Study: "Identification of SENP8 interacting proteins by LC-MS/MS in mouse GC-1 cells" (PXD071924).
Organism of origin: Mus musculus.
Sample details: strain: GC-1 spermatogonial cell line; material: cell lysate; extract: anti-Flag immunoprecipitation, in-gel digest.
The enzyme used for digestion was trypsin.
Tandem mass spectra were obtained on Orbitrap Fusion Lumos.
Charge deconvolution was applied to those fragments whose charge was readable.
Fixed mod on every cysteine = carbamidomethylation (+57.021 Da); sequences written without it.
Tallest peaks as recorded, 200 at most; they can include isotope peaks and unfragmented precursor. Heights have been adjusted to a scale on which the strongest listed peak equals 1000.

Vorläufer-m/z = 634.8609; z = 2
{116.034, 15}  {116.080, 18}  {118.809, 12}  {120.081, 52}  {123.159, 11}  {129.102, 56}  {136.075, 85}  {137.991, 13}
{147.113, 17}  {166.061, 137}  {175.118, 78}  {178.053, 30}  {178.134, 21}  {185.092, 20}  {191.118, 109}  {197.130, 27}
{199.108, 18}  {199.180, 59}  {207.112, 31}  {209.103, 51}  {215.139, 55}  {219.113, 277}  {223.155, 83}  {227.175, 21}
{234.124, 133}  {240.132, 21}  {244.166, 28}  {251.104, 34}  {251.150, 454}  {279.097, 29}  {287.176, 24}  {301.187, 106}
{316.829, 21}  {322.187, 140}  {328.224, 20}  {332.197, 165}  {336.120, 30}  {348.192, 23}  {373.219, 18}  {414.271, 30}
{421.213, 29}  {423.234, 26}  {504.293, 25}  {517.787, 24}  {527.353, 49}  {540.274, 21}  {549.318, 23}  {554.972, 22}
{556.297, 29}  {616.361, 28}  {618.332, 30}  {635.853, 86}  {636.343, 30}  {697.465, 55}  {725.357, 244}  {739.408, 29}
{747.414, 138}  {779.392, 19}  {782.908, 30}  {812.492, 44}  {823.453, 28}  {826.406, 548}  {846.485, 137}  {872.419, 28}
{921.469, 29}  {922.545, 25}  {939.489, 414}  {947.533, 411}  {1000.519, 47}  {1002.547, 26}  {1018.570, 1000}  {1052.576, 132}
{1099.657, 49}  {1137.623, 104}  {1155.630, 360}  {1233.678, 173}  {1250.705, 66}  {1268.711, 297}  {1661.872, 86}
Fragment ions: y1 at 175.118, y6 at 747.414, y7 at 846.485, y8 at 947.533, y9 at 1018.570, y10 at 1155.630, b2 at 251.150, b3 at 322.187, b4 at 423.234, y10-H2O at 1137.623, b5-H2O at 504.293, a2 at 223.155, p at 1268.711, TLL internal at 328.224
What it could be:
* LHATVMNTLLR - 99%
Formula: C55H97N17O15S
Theoretical neutral mass: 1267.7071 Da
Bonds covered: 6 of 10
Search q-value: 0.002
Species: Mus musculus